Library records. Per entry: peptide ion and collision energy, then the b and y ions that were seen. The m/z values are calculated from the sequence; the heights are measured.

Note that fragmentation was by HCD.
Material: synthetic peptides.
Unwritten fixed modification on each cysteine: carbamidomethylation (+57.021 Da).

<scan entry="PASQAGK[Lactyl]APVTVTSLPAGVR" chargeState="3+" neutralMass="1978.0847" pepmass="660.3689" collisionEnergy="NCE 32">
<data>
<p mz="169.097" RelativeIntensity="14" annotation="b2+"/>
<p mz="175.119" RelativeIntensity="41" annotation="y1+"/>
<p mz="250.153" RelativeIntensity="23" annotation="y5++"/>
<p mz="256.129" RelativeIntensity="5" annotation="b3+"/>
<p mz="350.211" RelativeIntensity="4" annotation="y7++"/>
<p mz="356.685" RelativeIntensity="18" annotation="b7++"/>
<p mz="384.188" RelativeIntensity="20" annotation="b4+"/>
<p mz="392.203" RelativeIntensity="28" annotation="b8++"/>
<p mz="402.246" RelativeIntensity="19" annotation="y4+"/>
<p mz="440.730" RelativeIntensity="14" annotation="b9++"/>
<p mz="455.225" RelativeIntensity="13" annotation="b5+"/>
<p mz="499.299" RelativeIntensity="100" annotation="y5+"/>
<p mz="512.246" RelativeIntensity="22" annotation="b6+"/>
<p mz="540.788" RelativeIntensity="4" annotation="b11++"/>
<p mz="550.327" RelativeIntensity="3" annotation="y11++"/>
<p mz="598.854" RelativeIntensity="10" annotation="y12++"/>
<p mz="612.383" RelativeIntensity="25" annotation="y6+"/>
<p mz="699.415" RelativeIntensity="51" annotation="y7+"/>
<p mz="712.362" RelativeIntensity="44" annotation="b7+"/>
<p mz="783.400" RelativeIntensity="42" annotation="b8+"/>
<p mz="800.462" RelativeIntensity="64" annotation="y8+"/>
<p mz="899.531" RelativeIntensity="28" annotation="y9+"/>
<p mz="979.521" RelativeIntensity="8" annotation="b10+"/>
<p mz="1000.579" RelativeIntensity="62" annotation="y10+"/>
<p mz="1080.568" RelativeIntensity="14" annotation="b11+"/>
<p mz="1196.700" RelativeIntensity="11" annotation="y12+"/>
</data>
</scan>

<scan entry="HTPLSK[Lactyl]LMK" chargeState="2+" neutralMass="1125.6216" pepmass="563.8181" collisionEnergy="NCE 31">
<data>
<p mz="147.113" RelativeIntensity="12" annotation="y1+"/>
<p mz="239.114" RelativeIntensity="100" annotation="b2+"/>
<p mz="278.153" RelativeIntensity="11" annotation="y2+"/>
<p mz="336.167" RelativeIntensity="1" annotation="b3+"/>
<p mz="368.703" RelativeIntensity="1" annotation="b6++"/>
<p mz="391.237" RelativeIntensity="4" annotation="y3+"/>
<p mz="396.238" RelativeIntensity="1" annotation="y6++"/>
<p mz="425.245" RelativeIntensity="1" annotation="b7++"/>
<p mz="444.765" RelativeIntensity="4" annotation="y7++"/>
<p mz="449.251" RelativeIntensity="1" annotation="b4+"/>
<p mz="495.289" RelativeIntensity="4" annotation="y8++"/>
<p mz="591.353" RelativeIntensity="5" annotation="y4+"/>
<p mz="678.385" RelativeIntensity="9" annotation="y5+"/>
<p mz="736.399" RelativeIntensity="2" annotation="b6+"/>
<p mz="791.470" RelativeIntensity="4" annotation="y6+"/>
<p mz="849.483" RelativeIntensity="4" annotation="b7+"/>
<p mz="888.522" RelativeIntensity="96" annotation="y7+"/>
<p mz="980.523" RelativeIntensity="3" annotation="b8+"/>
<p mz="989.570" RelativeIntensity="11" annotation="y8+"/>
</data>
</scan>

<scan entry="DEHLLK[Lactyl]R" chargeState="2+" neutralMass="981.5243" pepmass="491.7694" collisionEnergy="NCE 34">
<data>
<p mz="175.119" RelativeIntensity="49" annotation="y1+"/>
<p mz="245.077" RelativeIntensity="3" annotation="b2+"/>
<p mz="248.114" RelativeIntensity="1" annotation="b4++"/>
<p mz="369.735" RelativeIntensity="71" annotation="y5++"/>
<p mz="375.235" RelativeIntensity="18" annotation="y2+"/>
<p mz="382.136" RelativeIntensity="39" annotation="b3+"/>
<p mz="434.256" RelativeIntensity="5" annotation="y6++"/>
<p mz="488.319" RelativeIntensity="73" annotation="y3+"/>
<p mz="495.220" RelativeIntensity="9" annotation="b4+"/>
<p mz="601.403" RelativeIntensity="100" annotation="y4+"/>
<p mz="608.304" RelativeIntensity="3" annotation="b5+"/>
<p mz="738.462" RelativeIntensity="24" annotation="y5+"/>
<p mz="808.420" RelativeIntensity="2" annotation="b6+"/>
</data>
</scan>

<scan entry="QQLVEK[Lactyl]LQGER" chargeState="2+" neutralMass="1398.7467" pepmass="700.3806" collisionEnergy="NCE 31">
<data>
<p mz="175.119" RelativeIntensity="58" annotation="y1+"/>
<p mz="257.124" RelativeIntensity="34" annotation="b2+"/>
<p mz="304.162" RelativeIntensity="6" annotation="y2+"/>
<p mz="361.183" RelativeIntensity="43" annotation="y3+"/>
<p mz="370.208" RelativeIntensity="23" annotation="b3+"/>
<p mz="401.725" RelativeIntensity="2" annotation="y6++"/>
<p mz="466.246" RelativeIntensity="3" annotation="y7++"/>
<p mz="469.277" RelativeIntensity="4" annotation="b4+"/>
<p mz="489.242" RelativeIntensity="31" annotation="y4+"/>
<p mz="515.780" RelativeIntensity="2" annotation="y8++"/>
<p mz="520.293" RelativeIntensity="2" annotation="b8++"/>
<p mz="598.320" RelativeIntensity="3" annotation="b5+"/>
<p mz="602.326" RelativeIntensity="37" annotation="y5+"/>
<p mz="613.325" RelativeIntensity="1" annotation="b10++"/>
<p mz="798.436" RelativeIntensity="8" annotation="b6+"/>
<p mz="802.442" RelativeIntensity="45" annotation="y6+"/>
<p mz="911.520" RelativeIntensity="1" annotation="b7+"/>
<p mz="931.484" RelativeIntensity="100" annotation="y7+"/>
<p mz="1030.553" RelativeIntensity="56" annotation="y8+"/>
<p mz="1143.637" RelativeIntensity="56" annotation="y9+"/>
</data>
</scan>

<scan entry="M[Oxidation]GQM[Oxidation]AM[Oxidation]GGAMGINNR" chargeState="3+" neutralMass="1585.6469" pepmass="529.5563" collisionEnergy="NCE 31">
<data>
<p mz="175.119" RelativeIntensity="25" annotation="y1+"/>
<p mz="205.064" RelativeIntensity="3" annotation="b2+"/>
<p mz="258.648" RelativeIntensity="1" annotation="y4++"/>
<p mz="289.162" RelativeIntensity="2" annotation="y2+"/>
<p mz="333.123" RelativeIntensity="2" annotation="b3+"/>
<p mz="352.679" RelativeIntensity="5" annotation="y6++"/>
<p mz="403.205" RelativeIntensity="33" annotation="y3+"/>
<p mz="445.219" RelativeIntensity="1" annotation="y9++"/>
<p mz="480.158" RelativeIntensity="11" annotation="b4+"/>
<p mz="516.289" RelativeIntensity="19" annotation="y4+"/>
<p mz="518.737" RelativeIntensity="1" annotation="y10++"/>
<p mz="551.195" RelativeIntensity="22" annotation="b5+"/>
<p mz="573.310" RelativeIntensity="100" annotation="y5+"/>
<p mz="698.231" RelativeIntensity="1" annotation="b6+"/>
<p mz="704.351" RelativeIntensity="36" annotation="y6+"/>
<p mz="755.252" RelativeIntensity="1" annotation="b7+"/>
<p mz="775.388" RelativeIntensity="13" annotation="y7+"/>
<p mz="812.274" RelativeIntensity="15" annotation="b8+"/>
<p mz="832.409" RelativeIntensity="4" annotation="y8+"/>
<p mz="883.311" RelativeIntensity="9" annotation="b9+"/>
<p mz="889.431" RelativeIntensity="19" annotation="y9+"/>
<p mz="1014.351" RelativeIntensity="1" annotation="b10+"/>
<p mz="1036.466" RelativeIntensity="1" annotation="y10+"/>
<p mz="1071.373" RelativeIntensity="1" annotation="b11+"/>
</data>
</scan>

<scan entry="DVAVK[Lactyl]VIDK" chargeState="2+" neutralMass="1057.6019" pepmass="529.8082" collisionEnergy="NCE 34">
<data>
<p mz="147.113" RelativeIntensity="37" annotation="y1+"/>
<p mz="215.103" RelativeIntensity="49" annotation="b2+"/>
<p mz="262.140" RelativeIntensity="14" annotation="y2+"/>
<p mz="286.140" RelativeIntensity="19" annotation="b3+"/>
<p mz="375.224" RelativeIntensity="35" annotation="y3+"/>
<p mz="387.242" RelativeIntensity="5" annotation="y6++"/>
<p mz="422.761" RelativeIntensity="3" annotation="y7++"/>
<p mz="474.292" RelativeIntensity="16" annotation="y4+"/>
<p mz="674.408" RelativeIntensity="100" annotation="y5+"/>
<p mz="773.477" RelativeIntensity="31" annotation="y6+"/>
<p mz="797.477" RelativeIntensity="48" annotation="b7+"/>
<p mz="844.514" RelativeIntensity="56" annotation="y7+"/>
</data>
</scan>

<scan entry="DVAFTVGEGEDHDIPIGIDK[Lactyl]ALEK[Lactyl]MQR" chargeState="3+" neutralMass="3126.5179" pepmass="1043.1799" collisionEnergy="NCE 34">
<data>
<p mz="175.119" RelativeIntensity="100" annotation="y1+"/>
<p mz="215.103" RelativeIntensity="28" annotation="b2+"/>
<p mz="286.140" RelativeIntensity="42" annotation="b3+"/>
<p mz="433.208" RelativeIntensity="12" annotation="b4+"/>
<p mz="434.218" RelativeIntensity="20" annotation="y3+"/>
<p mz="634.334" RelativeIntensity="23" annotation="y4+"/>
<p mz="763.377" RelativeIntensity="27" annotation="y5+"/>
<p mz="876.461" RelativeIntensity="34" annotation="y6+"/>
<p mz="947.498" RelativeIntensity="40" annotation="y7+"/>
<p mz="1004.530" RelativeIntensity="20" annotation="y16++"/>
<p mz="1147.614" RelativeIntensity="22" annotation="y8+"/>
<p mz="1248.108" RelativeIntensity="13" annotation="y21++"/>
<p mz="1262.641" RelativeIntensity="27" annotation="y9+"/>
<p mz="1432.746" RelativeIntensity="43" annotation="y11+"/>
<p mz="1642.883" RelativeIntensity="45" annotation="y13+"/>
</data>
</scan>